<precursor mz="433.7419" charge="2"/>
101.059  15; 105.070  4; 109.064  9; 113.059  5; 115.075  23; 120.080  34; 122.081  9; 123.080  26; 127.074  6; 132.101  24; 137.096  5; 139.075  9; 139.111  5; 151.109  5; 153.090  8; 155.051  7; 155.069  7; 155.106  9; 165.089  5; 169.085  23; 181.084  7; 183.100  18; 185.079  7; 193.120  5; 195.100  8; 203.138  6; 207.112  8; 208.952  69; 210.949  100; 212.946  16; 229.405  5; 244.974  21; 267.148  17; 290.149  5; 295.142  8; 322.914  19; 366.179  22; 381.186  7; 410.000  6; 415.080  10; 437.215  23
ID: FFAAINAL
Probability correct: 0.99
Calculated monoisotopic mass: 865.4698 Da
Precursor error: -0.6 ppm
Explained intensity: 22%
Observed mass: 865.469 Da
Order not fixed by the main ion series: I5-N6
Annotated peaks: 120.080: F immonium; 132.101: y1; 203.138: y2; 267.148: a2; 290.149: internal-FAA; 295.142: b2; 366.179: b3; 437.215: b4

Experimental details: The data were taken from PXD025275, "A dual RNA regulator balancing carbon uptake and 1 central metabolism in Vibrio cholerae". Origin (species): Vibrio cholerae O1 biovar El Tor str. N16961. Experimental condition: material: cell lysate immunoprecipitate; genotype: wild type with SPA-tagged vcdP over-expression plasmid; treatment: anti-FLAG pull-down; medium: LB; time: mid-log phase. Proteolytic enzyme: trypsin. Fragment spectra were generated by HCD and measured on Q Exactive Plus.